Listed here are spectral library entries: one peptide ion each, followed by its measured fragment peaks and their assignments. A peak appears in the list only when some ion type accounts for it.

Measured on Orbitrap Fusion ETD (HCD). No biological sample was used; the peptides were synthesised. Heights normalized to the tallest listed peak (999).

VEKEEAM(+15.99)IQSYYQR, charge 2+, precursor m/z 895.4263
<peaks>
175.119 | 160 = y1
201.122 | 89 = a2
229.118 | 112 = b2
240.134 | 171 = internal EK-H2O
258.144 | 78 = internal EK
303.177 | 41 = y2
357.214 | 81 = b3
387.187 | 46 = internal EKE
458.225 | 30 = internal KEEA
466.241 | 195 = y3
468.244 | 134 = b4-H2O
477.164 | 25 = internal EEAM(+15.99)
486.257 | 264 = b4
615.297 | 183 = b5
668.324 | 26 = b6-H2O
686.333 | 121 = b6
716.336 | 399 = y5
749.369 | 341 = y12-CH4SO^2
769.367 | 97 = b7-CH4SO
772.362 | 32 = y12-H2O^2
772.860 | 66 = y12-NH3^2
781.370 | 889 = y12^2
805.383 | 34 = a7
833.372 | 100 = b7
836.886 | 89 = y13-H2O^2
844.395 | 522 = y6
845.892 | 237 = y13^2
863.426 | 999 = parent-CH4SO^2
882.448 | 37 = b8-CH4SO
886.418 | 187 = parent-H2O^2
886.909 | 216 = parent-NH3^2
946.460 | 46 = b8
957.479 | 266 = y7
1040.519 | 198 = y8-CH4SO
1041.509 | 42 = y8-CH4SO M+1
1074.507 | 83 = b9
1104.515 | 247 = y8
1111.562 | 244 = y9-CH4SO
1175.549 | 346 = y9
1240.580 | 235 = y10-CH4SO
1304.601 | 278 = y10
1369.642 | 224 = y11-CH4SO
1433.636 | 273 = y11
1497.732 | 30 = y12-CH4SO
</peaks>
Probability correct: 0.99

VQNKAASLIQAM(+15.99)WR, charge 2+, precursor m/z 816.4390
<peaks>
175.119 | 155 = y1
211.109 | 115 = b2-NH3
228.134 | 550 = b2
243.145 | 602 = internal NK
342.178 | 196 = b3
385.221 | 77 = internal NKAA
470.276 | 222 = b4
508.239 | 93 = y3
523.304 | 150 = b5-H2O
524.291 | 105 = b5-NH3
541.310 | 507 = b5
579.270 | 159 = y4
612.345 | 201 = b6
643.337 | 113 = y5-CH4SO
645.855 | 180 = y11^2
670.880 | 90 = y12-CH4SO^2
702.874 | 347 = y12^2
707.327 | 296 = y5
756.424 | 104 = y6-CH4SO
757.906 | 84 = y13-H2O^2
758.390 | 147 = y13-NH3^2
758.904 | 118 = y13-NH3^2 M+1
766.917 | 122 = y13^2
784.440 | 999 = parent-CH4SO^2
807.934 | 302 = parent-NH3^2
820.415 | 390 = y6
869.510 | 106 = y7-CH4SO
933.505 | 186 = y7
956.527 | 316 = y8-CH4SO
1020.532 | 609 = y8
1027.569 | 431 = y9-CH4SO
1091.568 | 822 = y9
1098.606 | 560 = y10-CH4SO
1162.605 | 861 = y10
1226.708 | 74 = y11-CH4SO
1290.688 | 172 = y11
1340.755 | 141 = y12-CH4SO
1404.736 | 201 = y12
1405.762 | 106 = y12 M+1
</peaks>
Probability correct: 0.98

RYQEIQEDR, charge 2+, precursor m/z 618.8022
<peaks>
112.087 | 32 = immonium R-NH3
157.108 | 66 = y1-H2O
158.092 | 31 = y1-NH3
175.119 | 467 = y1
273.121 | 47 = y2-NH3
290.146 | 367 = y2
402.161 | 11 = y3-NH3
448.231 | 22 = b3
530.223 | 11 = y4-NH3
547.246 | 11 = y4
549.278 | 24 = a4
560.244 | 11 = b4-NH3
577.274 | 115 = b4
609.798 | 75 = parent-H2O^2
610.289 | 999 = parent-NH3^2
660.329 | 96 = y5
662.358 | 11 = a5
673.330 | 21 = b5-NH3
690.358 | 99 = b5
789.376 | 23 = y6
818.415 | 70 = b6
917.429 | 54 = y7
919.463 | 62 = a7
920.454 | 10 = a7 M+1
930.435 | 25 = b7-NH3
947.459 | 296 = b7
1045.461 | 53 = b8-NH3
1062.485 | 416 = b8
1080.495 | 150 = y8
</peaks>
Probability correct: 0.99

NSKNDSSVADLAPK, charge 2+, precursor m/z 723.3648
<peaks>
129.102 | 742 = y1-H2O
130.086 | 59 = y1-NH3
147.112 | 205 = y1
174.087 | 61 = a2
216.132 | 63 = internal SK
226.154 | 125 = y2-H2O
244.165 | 999 = y2
312.160 | 51 = b3-H2O
315.201 | 177 = y3
358.172 | 52 = internal KND
428.282 | 171 = y4
444.220 | 50 = b4
559.243 | 53 = b5
614.340 | 54 = y6
622.825 | 353 = y12^2
666.341 | 206 = y13^2
713.409 | 55 = y7
714.850 | 461 = parent-NH3^2
800.446 | 57 = y8
887.479 | 141 = y9
1002.502 | 232 = y10
1018.434 | 168 = b10
1116.548 | 490 = y11
1202.574 | 232 = b12
</peaks>
Probability correct: 0.99

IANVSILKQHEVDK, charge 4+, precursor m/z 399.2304
<peaks>
110.072 | 209 = immonium H
129.102 | 826 = y1-H2O
130.086 | 262 = y1-NH3
147.113 | 403 = y1
157.134 | 310 = a2
158.092 | 99 = internal AN-CO
169.097 | 146 = internal VS-H2O
173.128 | 461 = internal SI-CO
185.129 | 170 = b2
186.087 | 890 = internal AN
186.124 | 526 = internal NV-CO
187.108 | 83 = internal VS
201.124 | 263 = internal SI
214.119 | 130 = internal NV
242.187 | 146 = internal LK
262.140 | 422 = y2
285.156 | 100 = internal ANV
299.171 | 89 = b3
361.208 | 180 = y3
442.236 | 298 = y7^2
472.242 | 87 = y4-H2O
490.254 | 204 = y4
498.778 | 488 = y8^2
555.319 | 264 = y9^2
589.829 | 75 = y10-H2O^2
590.333 | 76 = y10-H2O^2 M+1
598.835 | 999 = y10^2
627.310 | 288 = y5
648.368 | 305 = y11^2
648.869 | 327 = y11^2 M+1
705.393 | 80 = y12^2
705.895 | 113 = y12^2 M+1
737.354 | 170 = y6-H2O
738.346 | 181 = y6-NH3
755.365 | 247 = y6
883.465 | 362 = y7
996.545 | 236 = y8
</peaks>
Probability correct: 0.99

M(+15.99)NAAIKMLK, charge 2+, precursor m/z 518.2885
<peaks>
129.102 | 999 = y1-H2O
130.086 | 351 = y1-NH3
147.113 | 755 = y1
198.087 | 213 = b2-CH4SO
242.186 | 106 = y2-H2O
245.059 | 130 = b2-NH3
260.197 | 321 = y2
262.085 | 760 = b2
269.124 | 133 = b3-CH4SO
333.122 | 546 = b3
340.161 | 80 = b4-CH4SO
373.227 | 108 = y3-H2O
387.134 | 42 = b4-NH3
387.749 | 75 = y7^2
391.238 | 415 = y3
404.158 | 257 = b4
444.264 | 80 = internal AIKM
486.289 | 835 = parent-CH4SO^2
500.218 | 71 = b5-NH3
509.778 | 457 = parent-NH3^2
632.418 | 359 = y5
703.453 | 816 = y6
712.381 | 90 = b7-CH4SO
758.374 | 39 = b7-H2O
759.350 | 40 = b7-NH3
774.491 | 700 = y7
776.384 | 255 = b7
825.467 | 67 = b8-CH4SO
871.514 | 73 = y8-NH3
888.540 | 266 = y8
</peaks>
Probability correct: 0.99